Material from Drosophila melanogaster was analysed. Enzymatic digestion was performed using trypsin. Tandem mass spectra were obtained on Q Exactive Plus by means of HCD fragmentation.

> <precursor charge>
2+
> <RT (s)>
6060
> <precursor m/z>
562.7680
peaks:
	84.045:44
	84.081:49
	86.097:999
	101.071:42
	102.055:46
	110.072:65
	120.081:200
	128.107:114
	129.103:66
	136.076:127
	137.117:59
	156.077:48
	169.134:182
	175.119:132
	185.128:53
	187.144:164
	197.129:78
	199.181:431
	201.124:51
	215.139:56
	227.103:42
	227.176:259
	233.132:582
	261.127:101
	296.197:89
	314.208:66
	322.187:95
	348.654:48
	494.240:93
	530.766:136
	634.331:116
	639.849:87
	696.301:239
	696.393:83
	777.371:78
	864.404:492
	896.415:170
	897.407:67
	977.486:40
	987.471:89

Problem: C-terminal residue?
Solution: The residue is arginine (R).

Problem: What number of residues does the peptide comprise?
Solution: Length: 8 residues.

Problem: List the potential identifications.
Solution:
1) M[Oxidation]ISC[Nethylmaleimide]NLFR (0.99)

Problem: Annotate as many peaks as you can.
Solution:
86.10  imm L/I
120.08  imm F
175.12  y1
197.13  b2-64
201.12  internal IS
233.13  a2
261.13  b2
322.19  y2
530.77  p-64^2+
777.37  y5
864.40  y6
977.49  y7